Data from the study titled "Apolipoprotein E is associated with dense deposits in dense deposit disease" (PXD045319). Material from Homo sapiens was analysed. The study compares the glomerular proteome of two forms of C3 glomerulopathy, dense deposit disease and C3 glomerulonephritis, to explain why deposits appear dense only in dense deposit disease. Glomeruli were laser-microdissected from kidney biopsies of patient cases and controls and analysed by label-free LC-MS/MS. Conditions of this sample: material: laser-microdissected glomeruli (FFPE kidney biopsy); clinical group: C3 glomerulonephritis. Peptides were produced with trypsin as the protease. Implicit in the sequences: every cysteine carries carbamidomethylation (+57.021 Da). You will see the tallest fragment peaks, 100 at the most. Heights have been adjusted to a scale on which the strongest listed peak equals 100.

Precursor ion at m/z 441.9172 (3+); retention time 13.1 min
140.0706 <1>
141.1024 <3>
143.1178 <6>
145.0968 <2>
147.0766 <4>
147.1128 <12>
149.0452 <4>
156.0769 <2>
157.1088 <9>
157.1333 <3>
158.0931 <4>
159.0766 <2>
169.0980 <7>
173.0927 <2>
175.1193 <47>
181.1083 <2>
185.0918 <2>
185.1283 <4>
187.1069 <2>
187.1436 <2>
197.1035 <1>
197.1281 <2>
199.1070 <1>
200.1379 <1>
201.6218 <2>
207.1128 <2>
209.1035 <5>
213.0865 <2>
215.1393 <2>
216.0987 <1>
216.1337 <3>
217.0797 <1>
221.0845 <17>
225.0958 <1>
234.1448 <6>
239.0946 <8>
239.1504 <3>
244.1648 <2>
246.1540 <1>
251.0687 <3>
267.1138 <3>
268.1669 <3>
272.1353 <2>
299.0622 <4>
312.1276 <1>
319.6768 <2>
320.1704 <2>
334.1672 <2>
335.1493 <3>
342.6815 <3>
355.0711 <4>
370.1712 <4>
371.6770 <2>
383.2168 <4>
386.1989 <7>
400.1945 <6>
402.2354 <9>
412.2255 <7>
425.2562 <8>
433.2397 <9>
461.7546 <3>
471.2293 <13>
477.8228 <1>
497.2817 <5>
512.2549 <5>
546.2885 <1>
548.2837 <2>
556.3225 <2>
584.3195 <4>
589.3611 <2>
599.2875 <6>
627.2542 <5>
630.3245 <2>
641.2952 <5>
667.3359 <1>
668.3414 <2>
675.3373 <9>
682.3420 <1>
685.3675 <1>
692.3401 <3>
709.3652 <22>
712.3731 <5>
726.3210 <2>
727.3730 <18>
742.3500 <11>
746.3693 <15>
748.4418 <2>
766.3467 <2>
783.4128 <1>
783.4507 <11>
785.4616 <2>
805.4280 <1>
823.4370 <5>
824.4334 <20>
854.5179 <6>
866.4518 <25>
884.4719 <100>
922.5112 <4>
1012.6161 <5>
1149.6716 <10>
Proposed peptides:
  SSHLK[+14.0157]GQAVPASK, 35%
  something unlisted, 65%
Precursor neutral mass: 1322.730 Da
Identified fragments: {"147.0766": "a2", "147.1128": "y1", "201.6218": "y4(2+)", "216.1337": "y2-H2O", "234.1448": "y2", "312.1276": "b3", "402.2354": "y4", "412.2255": "b8(2+)", "461.7546": "b9(2+)", "805.4280": "b8-H2O", "823.4370": "b8", "922.5112": "b9", "1012.6161": "y10", "1149.6716": "y11"}